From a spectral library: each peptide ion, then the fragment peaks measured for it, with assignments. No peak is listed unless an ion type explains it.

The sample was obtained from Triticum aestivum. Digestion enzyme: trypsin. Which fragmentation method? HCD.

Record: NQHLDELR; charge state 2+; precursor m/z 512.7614
110.071;1.00 H immonium|112.087;0.13 R-NH3 immonium
175.119;0.46 y1+|243.108;0.12 b2+
288.204;0.35 y2+|380.170;0.13 b3+
391.713;0.35 y6++|417.247;0.22 y3+
532.277;0.34 y4+|645.359;0.65 y5+
782.415;0.57 y6+
Match probability: 99%

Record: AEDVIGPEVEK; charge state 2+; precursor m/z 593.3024
127.088;0.04 internal GP-CO|129.103;0.09 y1-H2O+
130.087;0.05 y1-NH3+|147.113;0.08 y1+
155.082;0.19 internal GP|173.092;0.58 a2+
187.108;0.27 internal DV-CO|201.087;0.49 b2+
215.103;0.07 internal DV|227.104;0.09 internal PE
229.119;0.04 internal EV|245.077;0.13 internal ED
258.145;0.06 y2-H2O+|276.156;0.11 y2+
284.124;0.19 internal GPE|298.104;0.04 b3-H2O+
316.115;1.00 b3+|326.174;0.09 internal PEV
344.149;0.04 internal EDV|375.225;0.12 y3+
383.194;0.11 internal GPEV|387.188;0.27 a4+
415.182;0.13 b4+|455.214;0.04 internal PEVE
601.322;0.25 y5+|640.333;0.05 y6-H2O+
658.342;0.91 y6+|771.426;0.64 y7+
870.495;0.11 y8+|985.523;0.24 y9+
Match probability: 99%

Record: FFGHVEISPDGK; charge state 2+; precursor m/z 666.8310
110.072;0.78 H immonium|120.081;1.00 F immonium
129.103;0.74 y1-H2O+|130.087;0.27 y1-NH3+
147.113;0.37 y1+|167.094;0.26 internal GH-CO
186.124;0.15 y2-H2O+|195.088;0.41 internal GH
204.135;0.90 y2+|213.087;0.12 internal PD
237.135;0.13 internal HV|267.150;0.34 a2+
294.155;0.15 internal GHV|319.163;0.12 y3+
342.155;0.13 internal FGH|398.205;0.15 y4-H2O+
416.215;0.67 y4+|423.198;0.15 internal GHVE
461.232;0.35 a4+|489.227;0.28 b4+
491.255;0.28 y9++|503.248;0.37 y5+
519.766;0.14 y10++|560.299;0.19 a5+
588.294;0.24 b5+|593.300;0.14 y11++
616.331;0.16 y6+|717.335;0.25 b6+
727.358;0.11 y7-H2O+|745.376;0.42 y7+
830.424;0.16 b7+|844.444;0.44 y8+
917.452;0.12 b8+|1038.526;0.22 y10+
Match probability: 99%

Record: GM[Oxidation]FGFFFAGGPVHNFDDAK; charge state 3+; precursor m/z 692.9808
110.071;0.09 H immonium|120.081;1.00 F immonium
129.103;0.17 y1-H2O+|130.087;0.11 y1-NH3+
141.066;0.14 b2-CH4SO+|147.113;0.16 y1+
177.103;0.05 internal FG-CO|205.065;0.45 b2+
205.098;0.11 internal FG|218.150;0.30 y2+
262.119;0.04 internal NF|267.150;0.19 internal FF-CO
288.135;0.06 b3-CH4SO+|295.146;0.13 internal FF
333.180;0.07 y3+|578.774;0.07 y11++
595.274;0.05 y5+|614.292;0.10 y12++
639.292;0.04 b6-CH4SO+|687.827;0.10 y13++
709.319;0.15 y6+|761.359;0.06 y14++
846.375;0.20 y7+|1042.493;0.12 y9+
1099.518;0.07 y10+|1156.540;0.23 y11+
1227.579;0.19 y12+|1374.651;0.09 y13+
Match probability: 99%

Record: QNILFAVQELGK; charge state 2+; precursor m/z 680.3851
120.081;1.00 F immonium|129.103;0.69 y1-H2O+
130.087;0.25 y1-NH3+|147.113;0.36 y1+
204.136;0.16 y2+|225.099;0.21 b2-H2O+
243.109;0.31 b2+|338.184;0.11 b3-H2O+
339.167;0.24 b3-NH3+|356.192;0.15 b3+
446.262;0.10 y4+|557.288;0.11 y5-NH3+
574.323;0.12 y5+|744.430;0.19 y7+
891.497;0.32 y8+|1004.590;0.17 y9+
Match probability: 99%